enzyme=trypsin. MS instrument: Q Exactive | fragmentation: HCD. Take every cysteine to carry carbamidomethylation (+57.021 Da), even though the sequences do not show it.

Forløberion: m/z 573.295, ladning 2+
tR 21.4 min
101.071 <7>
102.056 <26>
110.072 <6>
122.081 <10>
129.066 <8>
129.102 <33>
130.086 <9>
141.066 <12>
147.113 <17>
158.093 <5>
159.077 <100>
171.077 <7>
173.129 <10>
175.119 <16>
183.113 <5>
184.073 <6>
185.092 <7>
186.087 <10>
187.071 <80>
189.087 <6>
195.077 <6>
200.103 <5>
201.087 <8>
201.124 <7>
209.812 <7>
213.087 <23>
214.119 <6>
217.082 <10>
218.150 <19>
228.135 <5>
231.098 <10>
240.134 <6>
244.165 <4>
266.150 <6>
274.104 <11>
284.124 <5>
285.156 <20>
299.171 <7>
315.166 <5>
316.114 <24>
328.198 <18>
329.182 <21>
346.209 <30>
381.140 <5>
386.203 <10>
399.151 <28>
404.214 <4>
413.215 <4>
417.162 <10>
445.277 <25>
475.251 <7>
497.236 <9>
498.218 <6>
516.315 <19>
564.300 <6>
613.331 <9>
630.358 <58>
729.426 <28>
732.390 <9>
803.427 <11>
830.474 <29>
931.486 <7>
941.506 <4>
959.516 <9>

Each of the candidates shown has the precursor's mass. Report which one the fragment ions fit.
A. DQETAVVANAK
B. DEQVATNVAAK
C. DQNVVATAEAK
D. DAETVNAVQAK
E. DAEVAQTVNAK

DAETVNAVQAK, labeled D.

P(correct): 99%
Fragment annotation: a2+ at 159.077; b2+ at 187.071; y6+ at 630.358; y1-H2O+ at 129.102; y3+ at 346.209; y8+ at 830.474; b4-H2O+ at 399.151; y7+ at 729.426; imm(E) at 102.056; y4+ at 445.277; b3+ at 316.114; internal-ET-H2O at 213.087; y3-NH3+ at 329.182; internal-VNA at 285.156; y2+ at 218.150; y5+ at 516.315; y3-H2O+ at 328.198; y1+ at 147.113; internal-TVNA at 386.203; internal-ET at 231.098; internal-NA at 186.087; b4+ at 417.162; y6-NH3+ at 613.331; y1-NH3+ at 130.086; y9+ at 959.516; internal-AE at 201.087; y2-NH3+ at 201.124; imm(Q) at 101.071; internal-AVQ at 299.171; internal-VN at 214.119; b5-H2O+ at 498.218; internal-QA at 200.103; internal-VQ at 228.135; internal-NA-CO at 158.093; internal-TVN at 315.166; y9-H2O+ at 941.506; internal-NAVQ at 413.215
Another precursor seems to contribute: TDGAASAVAGAEK/2 at m/z 574.28, with b2+ at 217.082; b3+ at 274.104; y4+ at 404.214; y5+ at 475.251; y8+ at 732.390; y9+ at 803.427; y11+ at 931.486